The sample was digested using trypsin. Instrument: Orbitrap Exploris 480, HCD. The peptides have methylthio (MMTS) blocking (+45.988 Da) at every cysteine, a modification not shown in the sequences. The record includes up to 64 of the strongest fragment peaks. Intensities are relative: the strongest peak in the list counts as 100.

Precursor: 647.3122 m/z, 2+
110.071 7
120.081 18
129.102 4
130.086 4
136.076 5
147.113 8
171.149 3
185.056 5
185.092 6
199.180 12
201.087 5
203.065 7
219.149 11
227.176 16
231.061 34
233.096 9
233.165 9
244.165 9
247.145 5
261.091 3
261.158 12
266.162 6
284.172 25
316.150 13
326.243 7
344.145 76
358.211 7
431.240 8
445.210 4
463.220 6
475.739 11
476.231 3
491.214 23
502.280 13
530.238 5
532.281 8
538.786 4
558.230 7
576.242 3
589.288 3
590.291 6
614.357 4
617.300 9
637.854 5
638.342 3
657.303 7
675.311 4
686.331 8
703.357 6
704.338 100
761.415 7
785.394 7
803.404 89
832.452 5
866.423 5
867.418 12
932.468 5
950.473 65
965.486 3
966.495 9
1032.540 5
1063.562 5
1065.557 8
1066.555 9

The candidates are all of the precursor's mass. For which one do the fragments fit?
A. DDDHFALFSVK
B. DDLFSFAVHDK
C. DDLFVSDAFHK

Answer: C (DDLFVSDAFHK). Ion matches (b and y): 4 for A, 9 for B and 14 for C.

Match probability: 0.99
Labelled peaks:
704.338: y6
803.404: y7
344.145: b3
950.473: y8
231.061: b2
284.172: y2
491.214: b4
120.081: imm(F)
316.150: a3
502.280: y4
261.158: internal-LF
475.739: y8++
219.149: internal-FV-CO
233.165: internal-LF-CO
617.300: y5
147.113: y1
431.240: y3
686.331: y6-H2O
532.281: y9++
785.394: y7-H2O
203.065: a2
110.071: imm(H)
266.162: y2-H2O
463.220: a4
932.468: y8-H2O
1063.562: y9
247.145: internal-FV
130.086: y1-NH3
129.102: y1-H2O